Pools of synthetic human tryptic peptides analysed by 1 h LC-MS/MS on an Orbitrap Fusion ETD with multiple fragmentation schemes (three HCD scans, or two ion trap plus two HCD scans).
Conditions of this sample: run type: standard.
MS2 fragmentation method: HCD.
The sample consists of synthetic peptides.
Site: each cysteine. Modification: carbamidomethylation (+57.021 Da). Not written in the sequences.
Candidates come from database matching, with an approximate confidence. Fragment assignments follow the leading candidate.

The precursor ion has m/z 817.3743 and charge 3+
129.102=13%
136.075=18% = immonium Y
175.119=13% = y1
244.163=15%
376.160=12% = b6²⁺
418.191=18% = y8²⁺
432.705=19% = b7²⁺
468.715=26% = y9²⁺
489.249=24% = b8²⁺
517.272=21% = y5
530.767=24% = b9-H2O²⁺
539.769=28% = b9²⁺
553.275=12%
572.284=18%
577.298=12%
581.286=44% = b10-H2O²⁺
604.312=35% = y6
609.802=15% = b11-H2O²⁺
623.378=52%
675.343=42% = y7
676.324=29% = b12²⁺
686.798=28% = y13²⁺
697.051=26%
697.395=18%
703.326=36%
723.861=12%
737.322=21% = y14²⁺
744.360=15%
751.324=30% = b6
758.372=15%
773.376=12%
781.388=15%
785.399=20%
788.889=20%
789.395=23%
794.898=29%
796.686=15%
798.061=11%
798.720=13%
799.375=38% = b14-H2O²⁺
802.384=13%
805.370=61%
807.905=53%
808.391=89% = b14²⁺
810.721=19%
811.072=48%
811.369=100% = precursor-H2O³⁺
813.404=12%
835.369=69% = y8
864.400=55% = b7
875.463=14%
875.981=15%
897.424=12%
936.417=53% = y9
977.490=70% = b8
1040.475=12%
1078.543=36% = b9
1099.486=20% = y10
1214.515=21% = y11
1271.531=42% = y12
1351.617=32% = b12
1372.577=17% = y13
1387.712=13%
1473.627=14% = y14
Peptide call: RGETCFLLTTGDYTCASDGGIR, probability 0.99
Monoisotopic mass: 2449.1002 Da; Mass error: +0.4 ppm; Bond coverage: 13 of 21; Measured neutral mass: 2449.101 Da; Residues the ladder does not order: R1-F6, D18-I21